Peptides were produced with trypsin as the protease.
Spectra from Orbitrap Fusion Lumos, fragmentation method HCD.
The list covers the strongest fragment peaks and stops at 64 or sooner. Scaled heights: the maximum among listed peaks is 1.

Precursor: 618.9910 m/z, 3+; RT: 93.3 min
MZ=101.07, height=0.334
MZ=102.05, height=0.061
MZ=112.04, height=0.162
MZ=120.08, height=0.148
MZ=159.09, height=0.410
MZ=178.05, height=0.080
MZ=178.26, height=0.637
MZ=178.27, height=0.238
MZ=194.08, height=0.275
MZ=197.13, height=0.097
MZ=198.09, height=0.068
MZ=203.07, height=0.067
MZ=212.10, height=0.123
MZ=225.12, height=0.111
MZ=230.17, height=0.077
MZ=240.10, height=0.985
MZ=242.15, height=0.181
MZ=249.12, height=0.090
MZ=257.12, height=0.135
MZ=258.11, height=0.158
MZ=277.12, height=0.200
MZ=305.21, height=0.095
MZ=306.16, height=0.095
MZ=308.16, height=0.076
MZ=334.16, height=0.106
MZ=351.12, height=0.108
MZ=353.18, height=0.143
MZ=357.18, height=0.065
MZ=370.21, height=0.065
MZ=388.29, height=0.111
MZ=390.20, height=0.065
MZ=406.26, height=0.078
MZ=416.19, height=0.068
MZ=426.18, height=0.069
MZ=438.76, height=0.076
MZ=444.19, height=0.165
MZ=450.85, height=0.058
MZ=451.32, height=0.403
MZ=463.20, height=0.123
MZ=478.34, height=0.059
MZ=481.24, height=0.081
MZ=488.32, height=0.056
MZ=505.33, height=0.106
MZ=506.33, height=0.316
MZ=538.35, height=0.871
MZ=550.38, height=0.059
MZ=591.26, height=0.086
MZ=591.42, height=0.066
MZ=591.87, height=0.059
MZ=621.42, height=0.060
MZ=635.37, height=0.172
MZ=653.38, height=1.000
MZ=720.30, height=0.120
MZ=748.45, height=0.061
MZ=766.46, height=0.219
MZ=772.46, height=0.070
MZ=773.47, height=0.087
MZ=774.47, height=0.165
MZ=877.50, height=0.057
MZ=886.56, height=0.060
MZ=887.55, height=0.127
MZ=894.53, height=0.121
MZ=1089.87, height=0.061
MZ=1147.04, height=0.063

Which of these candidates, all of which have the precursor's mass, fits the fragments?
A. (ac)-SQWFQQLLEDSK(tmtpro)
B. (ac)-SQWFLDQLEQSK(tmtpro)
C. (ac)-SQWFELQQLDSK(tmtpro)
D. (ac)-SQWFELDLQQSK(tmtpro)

C, that is, (ac)-SQWFELQQLDSK(tmtpro). b and y ion matches: 6 for A, 5 for B, 9 for C and 6 for D.

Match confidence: 0.99
Peaks accounted for:
* 101.07 = Q immonium
* 102.05 = a1
* 120.08 = F immonium
* 159.09 = W immonium
* 203.07 = int DS
* 240.10 = b2-H2O
* 242.15 = int LQ
* 249.12 = int FE-CO
* 257.12 = int QQ
* 258.11 = b2
* 277.12 = int FE
* 305.21 = cleaved tag
* 306.16 = int WF-CO
* 334.16 = int WF
* 357.18 = int QLD
* 370.21 = int LQQ
* 390.20 = int FEL
* 416.19 = a3
* 426.18 = b3-H2O
* 438.76 = y5-H2O²⁺
* 444.19 = b3
* 451.32 = y1
* 463.20 = int WFE
* 538.35 = y2
* 591.26 = b4
* 635.37 = y3-H2O
* 653.38 = y3
* 720.30 = b5
* 748.45 = y4-H2O
* 766.46 = y4
* 877.50 = y5-NH3
* 894.53 = y5